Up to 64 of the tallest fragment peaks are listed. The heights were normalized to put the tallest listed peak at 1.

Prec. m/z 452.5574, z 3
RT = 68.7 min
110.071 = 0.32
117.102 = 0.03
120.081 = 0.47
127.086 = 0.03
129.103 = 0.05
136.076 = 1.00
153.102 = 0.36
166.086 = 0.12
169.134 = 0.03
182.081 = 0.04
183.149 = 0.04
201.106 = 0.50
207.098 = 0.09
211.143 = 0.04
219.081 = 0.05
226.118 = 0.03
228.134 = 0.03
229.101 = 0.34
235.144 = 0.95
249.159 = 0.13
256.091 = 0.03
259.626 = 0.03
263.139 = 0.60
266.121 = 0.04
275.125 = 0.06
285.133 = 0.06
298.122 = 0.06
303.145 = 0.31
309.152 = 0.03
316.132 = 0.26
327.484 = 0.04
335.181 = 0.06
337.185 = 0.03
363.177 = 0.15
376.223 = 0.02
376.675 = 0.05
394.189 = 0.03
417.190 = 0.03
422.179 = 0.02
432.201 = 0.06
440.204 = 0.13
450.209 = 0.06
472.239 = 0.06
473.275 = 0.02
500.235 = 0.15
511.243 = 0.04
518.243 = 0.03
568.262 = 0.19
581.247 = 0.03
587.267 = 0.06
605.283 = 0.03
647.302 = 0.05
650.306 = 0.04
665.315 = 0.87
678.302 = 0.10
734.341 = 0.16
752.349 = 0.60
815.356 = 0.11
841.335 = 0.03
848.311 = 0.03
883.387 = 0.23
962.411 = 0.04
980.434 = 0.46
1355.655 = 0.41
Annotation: y1 166.086; y2 303.145; y3 440.204; y4 511.243; y5 568.262; y6 665.315; y7 752.349; y7(2+) 376.675; y8 883.387; y9 980.434; y9(3+) 327.484; b2 263.139; b3 376.223; b4 473.275; y2-H2O 285.133; y7-H2O 734.341; a2 235.144; p 1355.655; internal IP-CO 183.149; internal PM-CO 201.106; internal IP 211.143; internal MS 219.081; internal PGA 226.118; internal PM 229.101; internal HH 275.125; internal PMS-H2O 298.122; internal PMS 316.132; internal PGAH 363.177; internal PGAHH 500.235; H immonium 110.071; F immonium 120.081; Y immonium 136.076
Assignment: VYIPMSPGAHHF, confident
Formula: C64H90N16O15S; Monoisotopic mass: 1354.6492 Da; Share of listed intensity explained: 83%; Organism: Homo sapiens; Neutral mass: 1354.650 Da

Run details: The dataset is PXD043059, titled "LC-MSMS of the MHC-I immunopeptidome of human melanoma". The sample under study is from Homo sapiens. Experimental condition: extract: MHC class I immunoprecipitated peptides. Enzyme: none (no digestion step). The mass spectrometer was orbitrap.